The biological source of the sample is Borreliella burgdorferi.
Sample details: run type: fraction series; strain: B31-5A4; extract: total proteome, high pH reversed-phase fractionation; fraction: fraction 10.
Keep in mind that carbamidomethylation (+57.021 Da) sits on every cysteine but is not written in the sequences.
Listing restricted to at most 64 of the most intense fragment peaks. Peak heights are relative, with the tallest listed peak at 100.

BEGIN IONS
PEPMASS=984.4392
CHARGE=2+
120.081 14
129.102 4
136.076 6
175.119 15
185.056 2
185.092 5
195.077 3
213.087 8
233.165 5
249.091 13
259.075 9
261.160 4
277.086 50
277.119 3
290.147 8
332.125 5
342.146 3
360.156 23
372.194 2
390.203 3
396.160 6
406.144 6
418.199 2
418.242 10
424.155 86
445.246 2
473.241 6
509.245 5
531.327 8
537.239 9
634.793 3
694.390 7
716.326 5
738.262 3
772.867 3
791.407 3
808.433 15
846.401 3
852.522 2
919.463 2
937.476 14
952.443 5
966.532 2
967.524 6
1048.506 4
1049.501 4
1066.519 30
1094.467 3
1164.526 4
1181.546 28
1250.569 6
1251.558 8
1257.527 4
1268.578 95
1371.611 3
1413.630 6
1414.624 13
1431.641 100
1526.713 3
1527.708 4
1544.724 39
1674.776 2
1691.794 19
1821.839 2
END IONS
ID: M(ox)EFLYSDEENYLKDR
Certainty: high, 99%
Modified residues: oxidation on M1; Error: +1.0 ppm; Observed mass: 1966.864 Da; Order taken from the database: M1-E2
Interpreted peaks:
y1: 175.119
y2: 290.147
y3: 418.242
y4: 531.327
y5: 694.390
y6: 808.433
y7: 937.476
y8: 1066.519
y9: 1181.546
y10: 1268.578
y10(2+): 634.793
y11: 1431.641
y11(2+): 716.326
y12: 1544.724
y12(2+): 772.867
y13: 1691.794
y13(2+): 846.401
b2: 277.086
b3: 424.155
b4: 537.239
y6-NH3: 791.407
y7-H2O: 919.463
y8-H2O: 1048.506
y8-NH3: 1049.501
y9-NH3: 1164.526
y10-H2O: 1250.569
y10-NH3: 1251.558
y11-H2O: 1413.630
y11-NH3: 1414.624
y12-H2O: 1526.713
y12-NH3: 1527.708
y13-NH3: 1674.776
b2-CH4SO: 213.087
b2-H2O: 259.075
b3-CH4SO: 360.156
b3-H2O: 406.144
b4-CH4SO: 473.241
a2: 249.091
a3: 396.160
a4: 509.245
precursor-CH4SO(2+): 952.443
int(FL-CO): 233.165
int(FL): 261.160
int(EF): 277.119
int(EFL-H2O): 372.194
int(EFL): 390.203
Imm-F: 120.081
Imm-Y: 136.076